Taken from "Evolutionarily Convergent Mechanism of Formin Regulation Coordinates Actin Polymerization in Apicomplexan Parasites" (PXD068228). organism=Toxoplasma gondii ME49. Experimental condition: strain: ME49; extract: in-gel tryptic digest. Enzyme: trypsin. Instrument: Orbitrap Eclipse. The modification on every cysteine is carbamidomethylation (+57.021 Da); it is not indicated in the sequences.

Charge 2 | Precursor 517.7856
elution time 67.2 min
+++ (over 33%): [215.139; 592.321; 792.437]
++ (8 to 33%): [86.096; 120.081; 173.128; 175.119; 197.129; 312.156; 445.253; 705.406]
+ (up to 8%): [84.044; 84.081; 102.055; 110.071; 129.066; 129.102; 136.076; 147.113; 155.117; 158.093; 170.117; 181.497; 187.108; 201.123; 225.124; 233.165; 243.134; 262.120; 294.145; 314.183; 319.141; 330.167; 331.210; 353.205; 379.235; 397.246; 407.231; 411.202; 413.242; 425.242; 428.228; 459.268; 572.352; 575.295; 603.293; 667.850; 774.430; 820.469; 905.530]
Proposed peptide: EISLFNGVR
Certainty: very strong, 99%
Chemical formula: C46H75N13O14
Monoisotopic mass: 1033.5556 Da
Cleavages seen: 7 of 8
Protein match: Helicase associated domain (Ha2) protein (TGME49_318440, A0A125YMN8)
Location: 1644-1652
Species: Toxoplasma gondii
Precursor neutral mass: 1033.557 Da
Annotation: 84.044 E-H2O immonium, 86.096 L/I immonium, 102.055 a1, 120.081 F immonium, 158.093 y1-NH3, 173.128 internal-IS-CO, 175.119 y1, 201.123 internal-IS, 215.139 a2, 225.124 b2-H2O, 243.134 b2, 262.120 internal-FN, 312.156 b3-H2O, 314.183 y3-NH3, 319.141 internal-FNG, 330.167 b3, 331.210 y3, 353.205 y6^2+, 425.242 b4-H2O, 428.228 y4-NH3, 445.253 y4, 575.295 y5-NH3, 592.321 y5, 705.406 y6, 774.430 y7-H2O, 792.437 y7, 905.530 y8